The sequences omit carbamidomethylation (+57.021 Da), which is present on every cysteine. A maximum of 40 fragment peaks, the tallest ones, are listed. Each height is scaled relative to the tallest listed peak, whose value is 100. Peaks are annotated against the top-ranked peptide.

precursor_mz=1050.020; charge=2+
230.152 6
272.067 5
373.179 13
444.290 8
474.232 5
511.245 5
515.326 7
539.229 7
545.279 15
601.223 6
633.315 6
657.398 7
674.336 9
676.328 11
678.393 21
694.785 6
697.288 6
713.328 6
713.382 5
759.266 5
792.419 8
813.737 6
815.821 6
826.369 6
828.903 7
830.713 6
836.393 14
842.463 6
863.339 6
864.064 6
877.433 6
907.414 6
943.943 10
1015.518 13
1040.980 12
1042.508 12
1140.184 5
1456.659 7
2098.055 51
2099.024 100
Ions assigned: 444.290 (y_4+), 474.232 (b_4+), 515.326 (y_5+), 545.279 (b_5+), 678.393 (y_6+), 836.393 (b_8+), 943.943 (y_17++), 1015.518 (y_9+), 2099.024 (prec+)
Top hit: LVCTASGFTFSSYYAAVVR (prob. 90%)
PTMs: only the fixed ones
Calculated mass: 2098.0194 Da
Bond coverage: 8 of 18
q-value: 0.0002
Neutral mass: 2098.025 Da

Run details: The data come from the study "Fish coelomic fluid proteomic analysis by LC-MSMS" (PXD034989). Protein cleavage by trypsin. Data were collected on timsTOF Pro.